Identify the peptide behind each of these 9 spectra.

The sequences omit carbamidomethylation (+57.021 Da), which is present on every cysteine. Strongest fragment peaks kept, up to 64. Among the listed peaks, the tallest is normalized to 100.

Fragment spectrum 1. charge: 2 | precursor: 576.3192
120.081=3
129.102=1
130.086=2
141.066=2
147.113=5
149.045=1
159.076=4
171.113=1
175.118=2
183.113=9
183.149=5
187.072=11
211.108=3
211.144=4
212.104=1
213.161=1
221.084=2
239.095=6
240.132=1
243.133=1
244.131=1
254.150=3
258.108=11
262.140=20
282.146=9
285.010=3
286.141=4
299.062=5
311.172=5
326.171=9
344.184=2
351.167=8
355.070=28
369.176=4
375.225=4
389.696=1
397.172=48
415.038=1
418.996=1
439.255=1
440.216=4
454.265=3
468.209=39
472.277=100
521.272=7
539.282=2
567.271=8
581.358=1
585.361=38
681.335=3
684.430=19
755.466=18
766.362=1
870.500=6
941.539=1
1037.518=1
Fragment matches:
m/z 147.113: y1 +K
m/z 262.140: y2 +D
m/z 375.225: y3 +I
m/z 472.277: y4 +P
m/z 585.361: y5 +I
m/z 684.430: y6 +V
m/z 755.466: y7 +A
m/z 870.500: y8 +D
m/z 941.539: y9 +A
m/z 211.108: b2 +(pyro)-QV
m/z 282.146: b3 +A
m/z 397.172: b4 +D
m/z 468.209: b5 +A
m/z 129.102: y1-H2O
m/z 130.086: y1-NH3
m/z 244.131: y2-H2O
m/z 454.265: y4-H2O
m/z 183.113: a2
m/z 254.150: a3
m/z 369.176: a4
m/z 440.216: a5
m/z 159.076: AD-CO internal
m/z 171.113: VA internal
m/z 183.149: IP-CO internal
m/z 187.072: AD internal
m/z 211.144: IP internal
m/z 213.161: VI internal
m/z 258.108: ADA internal
m/z 286.141: VAD internal
m/z 326.171: PID internal
m/z 439.255: IPID internal
Match: (pyro)-QVADAVIPIDK - 0.99
Share of listed intensity explained: 80%
Backbone bonds with an ion: 9 of 10
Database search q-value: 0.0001
Precursor neutral mass: 1150.624 Da
Stretches of unproven order: Q1-V2

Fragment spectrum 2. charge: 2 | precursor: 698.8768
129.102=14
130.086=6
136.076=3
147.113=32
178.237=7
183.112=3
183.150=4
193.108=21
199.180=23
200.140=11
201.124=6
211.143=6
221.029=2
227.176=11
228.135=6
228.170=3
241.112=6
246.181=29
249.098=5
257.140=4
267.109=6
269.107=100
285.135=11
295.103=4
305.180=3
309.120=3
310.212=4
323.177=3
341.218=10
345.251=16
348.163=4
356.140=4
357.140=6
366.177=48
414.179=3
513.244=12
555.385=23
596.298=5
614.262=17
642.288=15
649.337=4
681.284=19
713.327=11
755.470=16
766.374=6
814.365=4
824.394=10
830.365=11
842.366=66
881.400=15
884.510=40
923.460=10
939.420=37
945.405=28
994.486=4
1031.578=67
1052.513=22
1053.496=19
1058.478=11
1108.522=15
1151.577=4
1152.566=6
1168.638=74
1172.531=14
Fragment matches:
m/z 147.113: y1 +K
m/z 246.181: y2 +V
m/z 345.251: y3 +V
m/z 555.385: y5 +PI
m/z 755.470: y7 +AE
m/z 884.510: y8 +E
m/z 1031.578: y9 +F
m/z 1168.638: y10 +H
m/z 649.337: y11^2 +E
m/z 366.177: b3 +VEH
m/z 513.244: b4 +F
m/z 642.288: b5 +E
m/z 713.327: b6 +A
m/z 842.366: b7 +E
m/z 939.420: b8 +P
m/z 1052.513: b9 +I
m/z 1151.577: b10 +V
m/z 129.102: y1-H2O
m/z 130.086: y1-NH3
m/z 228.170: y2-H2O
m/z 348.163: b3-H2O
m/z 201.124: a2
m/z 183.150: PI-CO internal
m/z 211.143: PI internal
m/z 249.098: EH-H2O internal
m/z 257.140: HF-CO internal
m/z 267.109: EH internal
m/z 285.135: HF internal
m/z 310.212: PIV internal
m/z 414.179: EHF internal
Match: VEHFEAEPIVVK - 0.99
Share of listed intensity explained: 58%
Backbone bonds with an ion: 11 of 11
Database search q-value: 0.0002
Precursor neutral mass: 1395.739 Da
Stretches of unproven order: none

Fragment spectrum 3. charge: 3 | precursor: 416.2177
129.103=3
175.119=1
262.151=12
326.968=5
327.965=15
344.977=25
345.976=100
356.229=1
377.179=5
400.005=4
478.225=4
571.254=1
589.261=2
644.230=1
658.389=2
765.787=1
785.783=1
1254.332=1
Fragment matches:
m/z 175.119: y1 +R
m/z 262.151: y2 +S
m/z 377.179: y3 +D
m/z 478.225: y4 +T
m/z 356.229: b3 +KVQ
m/z 589.261: y5-NH3
Match: KVQLGDQTDSR - 0.90
Share of listed intensity explained: 14%
Backbone bonds with an ion: 5 of 10
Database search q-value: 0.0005
Precursor neutral mass: 1245.631 Da
Stretches of unproven order: K1-Q3, L4-Q7

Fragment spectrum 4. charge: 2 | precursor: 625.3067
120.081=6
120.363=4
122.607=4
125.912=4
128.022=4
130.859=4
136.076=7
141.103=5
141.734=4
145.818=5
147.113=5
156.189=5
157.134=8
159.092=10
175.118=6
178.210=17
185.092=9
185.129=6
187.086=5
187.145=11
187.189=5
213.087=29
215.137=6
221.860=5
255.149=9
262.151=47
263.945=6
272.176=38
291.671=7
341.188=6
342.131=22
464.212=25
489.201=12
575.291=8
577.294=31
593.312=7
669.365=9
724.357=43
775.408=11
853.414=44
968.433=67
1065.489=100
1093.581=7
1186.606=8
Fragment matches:
m/z 175.118: y1 +R
m/z 262.151: y2 +S
m/z 464.212: y4 +SD
m/z 577.294: y5 +I
m/z 724.357: y6 +F
m/z 853.414: y7 +E
m/z 968.433: y8 +D
m/z 1065.489: y9 +P
m/z 185.129: b2 +LA
m/z 157.134: a2
m/z 185.092: PD-CO internal
m/z 213.087: PD internal
m/z 342.131: PDE internal
m/z 489.201: PDEF internal
m/z 120.081: imm(F)
Match: LAPDEFISDSR - 0.99
Share of listed intensity explained: 67%
Backbone bonds with an ion: 8 of 10
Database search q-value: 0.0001
Precursor neutral mass: 1248.599 Da
Stretches of unproven order: L1-A2, S8-D9

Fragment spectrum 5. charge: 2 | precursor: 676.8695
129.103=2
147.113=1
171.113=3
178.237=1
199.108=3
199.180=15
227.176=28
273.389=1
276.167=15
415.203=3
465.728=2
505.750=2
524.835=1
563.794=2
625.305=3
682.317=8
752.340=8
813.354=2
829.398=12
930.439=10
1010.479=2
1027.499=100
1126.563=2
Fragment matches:
m/z 276.167: y2 +TR
m/z 625.305: y5 +PHD
m/z 682.317: y6 +G
m/z 829.398: y7 +F
m/z 415.203: y7^2
m/z 930.439: y8 +T
m/z 465.728: y8^2
m/z 1027.499: y9 +P
m/z 1126.563: y10 +V
m/z 563.794: y10^2
m/z 227.176: b2 +LL
m/z 1010.479: y9-NH3
m/z 199.180: a2
m/z 171.113: PT-CO internal
m/z 199.108: PT internal
Match: LLVPTFGPHDTR - 0.99
Share of listed intensity explained: 92%
Backbone bonds with an ion: 7 of 11
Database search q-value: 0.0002
Precursor neutral mass: 1351.724 Da
Stretches of unproven order: P8-D10, T11-R12

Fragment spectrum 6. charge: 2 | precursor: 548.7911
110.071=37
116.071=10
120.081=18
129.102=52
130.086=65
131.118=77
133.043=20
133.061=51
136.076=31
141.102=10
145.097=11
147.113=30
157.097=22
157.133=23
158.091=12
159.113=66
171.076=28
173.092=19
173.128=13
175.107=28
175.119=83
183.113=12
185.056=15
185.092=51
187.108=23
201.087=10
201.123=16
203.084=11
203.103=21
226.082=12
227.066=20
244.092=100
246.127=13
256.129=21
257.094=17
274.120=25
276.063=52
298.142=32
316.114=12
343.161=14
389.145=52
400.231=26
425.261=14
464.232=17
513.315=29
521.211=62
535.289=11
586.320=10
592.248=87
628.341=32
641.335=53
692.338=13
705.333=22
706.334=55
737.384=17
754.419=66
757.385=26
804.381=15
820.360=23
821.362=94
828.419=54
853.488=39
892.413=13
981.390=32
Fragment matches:
m/z 175.119: y1 +R
m/z 425.261: y3 +HI
m/z 641.335: y5 +SE
m/z 754.419: y6 +L
m/z 853.488: y7 +V
m/z 244.092: b2 +DQ
m/z 343.161: b3 +V
m/z 158.091: y1-NH3
m/z 226.082: b2-H2O
m/z 227.066: b2-NH3
m/z 110.071: imm(H)
Match: DQVLSEHIR - 0.99
Share of listed intensity explained: 22%
Backbone bonds with an ion: 5 of 8
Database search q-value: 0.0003
Precursor neutral mass: 1095.568 Da
Stretches of unproven order: D1-Q2, S5-E6, H7-I8

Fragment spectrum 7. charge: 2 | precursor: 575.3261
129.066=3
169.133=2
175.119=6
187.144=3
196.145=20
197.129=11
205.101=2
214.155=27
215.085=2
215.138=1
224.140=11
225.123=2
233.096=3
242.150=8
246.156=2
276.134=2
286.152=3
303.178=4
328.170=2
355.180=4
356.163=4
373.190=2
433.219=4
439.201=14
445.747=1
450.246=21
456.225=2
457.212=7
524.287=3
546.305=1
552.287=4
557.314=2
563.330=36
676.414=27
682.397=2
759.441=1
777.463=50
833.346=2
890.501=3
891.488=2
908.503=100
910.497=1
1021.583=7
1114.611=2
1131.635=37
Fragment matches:
m/z 175.119: y1 +R
m/z 303.178: y2 +Q
m/z 450.246: y3 +F
m/z 563.330: y4 +L
m/z 676.414: y5 +L
m/z 777.463: y6 +T
m/z 908.503: y7 +M
m/z 1021.583: y8 +I
m/z 242.150: b2 +QI
m/z 373.190: b3 +M
m/z 286.152: y2-NH3
m/z 433.219: y3-NH3
m/z 546.305: y4-NH3
m/z 445.747: y7-H2O^2
m/z 224.140: b2-H2O
m/z 225.123: b2-NH3
m/z 355.180: b3-H2O
m/z 356.163: b3-NH3
m/z 456.225: b4-H2O
m/z 457.212: b4-NH3
m/z 682.397: b6-H2O
m/z 214.155: a2
m/z 187.144: TL-CO internal
m/z 197.129: TL-H2O internal
m/z 205.101: MT-CO internal
m/z 215.085: MT-H2O internal
m/z 215.138: TL internal
m/z 233.096: MT internal
m/z 276.134: FQ internal
Match: QIMTLLFQR - 0.99
Share of listed intensity explained: 78%
Backbone bonds with an ion: 8 of 8
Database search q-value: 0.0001
Precursor neutral mass: 1148.638 Da
Stretches of unproven order: none

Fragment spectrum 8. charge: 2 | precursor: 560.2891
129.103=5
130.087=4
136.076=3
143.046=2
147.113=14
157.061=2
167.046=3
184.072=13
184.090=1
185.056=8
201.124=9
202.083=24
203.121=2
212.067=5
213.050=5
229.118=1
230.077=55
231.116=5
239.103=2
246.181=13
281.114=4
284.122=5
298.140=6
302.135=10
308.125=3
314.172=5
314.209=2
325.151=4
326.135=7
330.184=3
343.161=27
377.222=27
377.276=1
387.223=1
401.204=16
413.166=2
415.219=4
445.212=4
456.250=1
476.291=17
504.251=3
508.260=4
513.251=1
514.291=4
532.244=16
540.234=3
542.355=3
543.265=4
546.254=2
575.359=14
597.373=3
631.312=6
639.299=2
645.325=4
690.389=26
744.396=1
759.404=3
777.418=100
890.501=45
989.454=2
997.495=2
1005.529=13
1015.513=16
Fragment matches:
m/z 147.113: y1 +K
m/z 246.181: y2 +V
m/z 377.222: y3 +M
m/z 476.291: y4 +V
m/z 575.359: y5 +V
m/z 690.389: y6 +D
m/z 777.418: y7 +S
m/z 890.501: y8 +L
m/z 1005.529: y9 +D
m/z 230.077: b2 +ND
m/z 343.161: b3 +L
m/z 129.103: y1-H2O
m/z 130.087: y1-NH3
m/z 759.404: y7-H2O
m/z 212.067: b2-H2O
m/z 213.050: b2-NH3
m/z 325.151: b3-H2O
m/z 326.135: b3-NH3
m/z 413.166: b4-NH3
m/z 202.083: a2
m/z 201.124: LS internal
m/z 203.121: VM-CO internal
m/z 229.118: DL internal
m/z 231.116: VM internal
m/z 284.122: SDV-H2O internal
m/z 302.135: SDV internal
m/z 314.172: DVV internal
m/z 330.184: VVM internal
m/z 401.204: SDVV internal
m/z 415.219: LSDV internal
m/z 445.212: DVVM internal
Match: NDLSDVVMVK - 0.99
Share of listed intensity explained: 79%
Backbone bonds with an ion: 9 of 9
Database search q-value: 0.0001
Precursor neutral mass: 1118.564 Da
Stretches of unproven order: none

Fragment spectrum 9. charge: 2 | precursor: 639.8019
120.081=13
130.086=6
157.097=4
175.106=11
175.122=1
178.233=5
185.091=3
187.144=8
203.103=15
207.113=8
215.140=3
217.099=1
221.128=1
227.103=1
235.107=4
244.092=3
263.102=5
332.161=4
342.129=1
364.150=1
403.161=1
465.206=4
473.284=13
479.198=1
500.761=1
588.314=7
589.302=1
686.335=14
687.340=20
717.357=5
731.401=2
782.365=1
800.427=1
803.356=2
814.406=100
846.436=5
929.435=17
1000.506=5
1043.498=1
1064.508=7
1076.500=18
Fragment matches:
m/z 175.122: y1 +R
m/z 473.284: y5
m/z 588.314: y6 +D
m/z 717.357: y7 +E
m/z 814.406: y8 +P
m/z 929.435: y9 +D
m/z 1076.500: y10 +F
m/z 203.103: b2 +TT
m/z 465.206: b4 +FD
m/z 185.091: b2-H2O
m/z 332.161: b3-H2O
m/z 175.106: a2
m/z 227.103: PE internal
m/z 235.107: FD-CO internal
m/z 244.092: DGA internal
m/z 263.102: FD internal
m/z 342.129: DPE internal
m/z 364.150: TFD internal
m/z 120.081: imm(F)
Match: TTFDPEDGAAVR - 0.99
Share of listed intensity explained: 70%
Backbone bonds with an ion: 7 of 11
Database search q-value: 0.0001
Precursor neutral mass: 1277.589 Da
Stretches of unproven order: G8-V11

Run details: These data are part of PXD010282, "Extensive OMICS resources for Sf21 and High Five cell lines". The study covers Spodoptera frugiperda and Trichoplusia ni. Proteolytic enzyme: trypsin. Multiply charged fragments may be listed at their singly charged m/z, since the data were charge-deconvoluted.